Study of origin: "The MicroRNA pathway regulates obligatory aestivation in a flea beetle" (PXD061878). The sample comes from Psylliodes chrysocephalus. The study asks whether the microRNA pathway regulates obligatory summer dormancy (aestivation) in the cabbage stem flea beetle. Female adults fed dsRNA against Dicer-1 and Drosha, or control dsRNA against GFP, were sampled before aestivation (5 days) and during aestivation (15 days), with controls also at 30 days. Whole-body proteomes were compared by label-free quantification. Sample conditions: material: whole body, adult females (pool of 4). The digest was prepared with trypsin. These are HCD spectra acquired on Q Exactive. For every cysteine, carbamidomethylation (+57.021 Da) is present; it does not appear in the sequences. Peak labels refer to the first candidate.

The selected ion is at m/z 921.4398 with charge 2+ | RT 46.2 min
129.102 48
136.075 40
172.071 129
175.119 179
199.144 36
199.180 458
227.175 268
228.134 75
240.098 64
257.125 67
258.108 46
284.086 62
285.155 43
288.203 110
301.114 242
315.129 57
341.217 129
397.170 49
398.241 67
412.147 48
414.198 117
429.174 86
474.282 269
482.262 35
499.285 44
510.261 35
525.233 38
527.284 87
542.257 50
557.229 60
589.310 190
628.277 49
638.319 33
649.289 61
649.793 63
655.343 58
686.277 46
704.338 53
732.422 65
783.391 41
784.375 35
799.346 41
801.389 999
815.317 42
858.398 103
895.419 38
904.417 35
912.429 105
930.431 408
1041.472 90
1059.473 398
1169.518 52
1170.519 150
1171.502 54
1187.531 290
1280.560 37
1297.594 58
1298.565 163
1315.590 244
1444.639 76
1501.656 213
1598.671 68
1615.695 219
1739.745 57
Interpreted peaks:
- y1 +R, 175.119
- y2 +L, 288.203
- y3 +W, 474.282
- y4 +D, 589.310
- y5 +D, 704.338
- y6 +P, 801.389
- y7 +E, 930.431
- y8 +E, 1059.473
- y9 +Q, 1187.531
- y10 +Q, 1315.590
- y11 +E, 1444.639
- y12 +G, 1501.656
- y13 +N, 1615.695
- b2 +II, 227.175
- b3 +N, 341.217
- b4 +G, 398.241
- b5 +E, 527.284
- b6 +Q, 655.343
- b7 +Q, 783.391
- b9 +EE, 1041.472
- y9-H2O, 1169.518
- y9-NH3, 1170.519
- y10-H2O, 1297.594
- y10-NH3, 1298.565
- y10-H2O²⁺, 649.289
- y10-NH3²⁺, 649.793
- y13-NH3, 1598.671
- y13-H2O²⁺, 799.346
- b5-NH3, 510.261
- b6-NH3, 638.319
- b8-NH3, 895.419
- a2, 199.180
- a5, 499.285
- int NG, 172.071
- int IN, 228.134
- int EQ-H2O, 240.098
- int QQ, 257.125
- int EQ, 258.108
- int ING, 285.155
- int NGE, 301.114
- int GEQ, 315.129
- int INGE, 414.198
- int NGEQ, 429.174
Proposed peptide: IINGEQQEEPDDWLR
Estimated probability: 99%
Mods: none
Precursor mass error: +3.2 ppm
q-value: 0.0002
From protein: Alpha-1,4 glucan phosphorylase (PSYICH_LOCUS817, A0A9P0CIF6)
Position in protein: 171-185
Taxon: Psylliodes chrysocephalus
Neutral mass: 1840.865 Da
Stretches of unproven order: none